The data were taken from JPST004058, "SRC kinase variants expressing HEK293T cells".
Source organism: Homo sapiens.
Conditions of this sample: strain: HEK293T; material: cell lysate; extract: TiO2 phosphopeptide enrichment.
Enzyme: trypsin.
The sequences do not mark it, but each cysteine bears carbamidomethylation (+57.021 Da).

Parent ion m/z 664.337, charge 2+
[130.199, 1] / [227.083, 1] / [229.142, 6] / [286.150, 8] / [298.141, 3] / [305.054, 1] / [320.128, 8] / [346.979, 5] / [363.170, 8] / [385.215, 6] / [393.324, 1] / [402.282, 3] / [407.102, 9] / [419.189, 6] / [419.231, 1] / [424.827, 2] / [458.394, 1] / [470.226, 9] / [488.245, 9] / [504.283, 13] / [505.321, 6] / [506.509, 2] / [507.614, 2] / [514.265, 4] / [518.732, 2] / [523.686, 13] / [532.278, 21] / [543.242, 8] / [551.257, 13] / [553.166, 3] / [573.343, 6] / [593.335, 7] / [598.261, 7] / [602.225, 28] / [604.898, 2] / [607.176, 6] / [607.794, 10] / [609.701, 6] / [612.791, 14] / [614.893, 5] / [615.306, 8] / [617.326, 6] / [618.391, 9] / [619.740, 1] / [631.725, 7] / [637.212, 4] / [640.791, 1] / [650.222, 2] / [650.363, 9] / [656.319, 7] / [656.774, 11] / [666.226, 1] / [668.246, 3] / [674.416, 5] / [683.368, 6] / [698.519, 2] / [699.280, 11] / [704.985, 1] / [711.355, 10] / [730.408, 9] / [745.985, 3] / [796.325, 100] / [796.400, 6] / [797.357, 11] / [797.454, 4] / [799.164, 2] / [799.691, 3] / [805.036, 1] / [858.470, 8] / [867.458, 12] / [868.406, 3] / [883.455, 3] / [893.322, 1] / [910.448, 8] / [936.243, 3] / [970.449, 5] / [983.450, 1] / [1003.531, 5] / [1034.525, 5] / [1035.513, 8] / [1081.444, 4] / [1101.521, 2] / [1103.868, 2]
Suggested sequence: LLY[+79.9663]QIAQAEAK
Est. probability: 0.90
Competing matches: -
Mods: phosphorylation on Y3; Elemental formula: C57H95N14O20P; Calculated monoisotopic mass: 1326.6585 Da; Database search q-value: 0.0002; From protein: Protein Jumonji (JARID2, Q92833); Species: Homo sapiens; Neutral mass: 1326.659 Da; Stretches of unproven order: A6-Q7, A8-K11
Peak identities:
- 551.257: y9^2+
- 598.261: b4
- 607.794: y10^2+
- 617.326: y6
- 711.355: b5
- 730.408: y7
- 858.470: y8
- 910.448: b7